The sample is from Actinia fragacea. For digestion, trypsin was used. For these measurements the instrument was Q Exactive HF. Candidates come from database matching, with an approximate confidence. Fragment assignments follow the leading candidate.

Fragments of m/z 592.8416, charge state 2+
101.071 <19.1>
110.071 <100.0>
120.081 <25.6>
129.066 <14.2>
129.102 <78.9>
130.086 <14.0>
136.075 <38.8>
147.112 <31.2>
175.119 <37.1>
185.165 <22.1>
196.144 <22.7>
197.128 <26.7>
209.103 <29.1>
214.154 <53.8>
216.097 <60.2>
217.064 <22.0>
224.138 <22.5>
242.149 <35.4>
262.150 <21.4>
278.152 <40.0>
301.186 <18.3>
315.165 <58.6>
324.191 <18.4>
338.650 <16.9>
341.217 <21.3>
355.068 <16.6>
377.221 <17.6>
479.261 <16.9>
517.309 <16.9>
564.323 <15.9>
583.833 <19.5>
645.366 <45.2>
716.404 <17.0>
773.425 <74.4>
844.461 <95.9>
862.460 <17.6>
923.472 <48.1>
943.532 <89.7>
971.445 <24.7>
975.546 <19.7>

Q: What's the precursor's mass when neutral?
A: M = (m/z − 1.00728) × 2 = 1183.669 Da.

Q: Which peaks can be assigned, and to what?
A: 175.119 = y1, 262.150 = y2, 517.309 = y5, 645.366 = y7, 716.404 = y8, 773.425 = y9, 844.461 = y10, 943.532 = y11, 242.149 = b2, 341.217 = b3, 224.138 = b2-18, 324.191 = b3-17, 101.071 = a1, 214.154 = a2, 583.833 = precursor-18(2+), 129.066 = internal-AG

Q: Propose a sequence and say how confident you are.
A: QLVAGAGAGVVSR (confidence 99%)

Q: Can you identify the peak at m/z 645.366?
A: The ion y7 accounts for m/z 645.366: the last 7 residues (GAGVVSR), charge 1+.

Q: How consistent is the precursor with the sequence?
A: Taking 592.8409 as the calculated m/z, the error equals +1.1 ppm.